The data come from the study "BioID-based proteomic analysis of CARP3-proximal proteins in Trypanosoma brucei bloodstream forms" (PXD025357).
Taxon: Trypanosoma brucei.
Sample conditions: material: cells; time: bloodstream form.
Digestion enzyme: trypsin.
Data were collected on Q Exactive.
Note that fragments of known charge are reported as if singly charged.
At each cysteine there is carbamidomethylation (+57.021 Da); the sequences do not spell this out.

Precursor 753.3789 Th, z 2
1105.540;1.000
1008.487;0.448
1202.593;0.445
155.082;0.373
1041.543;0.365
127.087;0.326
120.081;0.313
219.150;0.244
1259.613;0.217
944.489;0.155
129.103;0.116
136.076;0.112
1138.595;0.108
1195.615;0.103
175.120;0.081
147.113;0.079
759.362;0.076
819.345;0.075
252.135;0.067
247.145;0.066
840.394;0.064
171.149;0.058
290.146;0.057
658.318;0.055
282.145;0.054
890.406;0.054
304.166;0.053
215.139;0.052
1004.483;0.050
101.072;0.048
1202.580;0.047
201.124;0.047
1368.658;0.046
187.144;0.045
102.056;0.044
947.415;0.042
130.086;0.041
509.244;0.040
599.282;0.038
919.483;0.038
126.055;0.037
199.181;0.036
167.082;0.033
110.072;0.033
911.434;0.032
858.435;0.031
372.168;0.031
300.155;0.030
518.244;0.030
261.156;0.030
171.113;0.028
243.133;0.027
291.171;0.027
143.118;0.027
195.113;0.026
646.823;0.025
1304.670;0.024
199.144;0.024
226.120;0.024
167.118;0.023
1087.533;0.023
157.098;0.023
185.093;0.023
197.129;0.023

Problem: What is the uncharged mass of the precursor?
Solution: Using (m/z − 1.00728) × 2, the mass is 1504.743 Da.

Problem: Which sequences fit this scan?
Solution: FVGPPPAAM(+15.99)LSMGSK
Est. probability: 95%
Competing matches: FVGPPPAAMLSM(+15.99)GSK, probability 5%
The peaks do not settle the modification site.

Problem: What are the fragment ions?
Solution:
immonium F	120.081
int. GP-CO	127.087
y1-H2O	129.103
y1-NH3	130.086
y1	147.113
int. GP	155.082
int. VG	157.098
int. PP-CO	167.118
int. PP	195.113
int. LS	201.124
a2	219.150
b2	247.145
int. GPP	252.135
b3	304.166
y5	509.244
y8	840.394
y9	911.434
y10-CH4SO	944.489
y10	1008.487
y11-CH4SO	1041.543
y11-H2O	1087.533
y11	1105.540
y12-CH4SO	1138.595
y13-CH4SO	1195.615
y12	1202.593
y13	1259.613

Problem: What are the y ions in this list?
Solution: y1, y5, y8, y9, y10, y11, y12 and y13.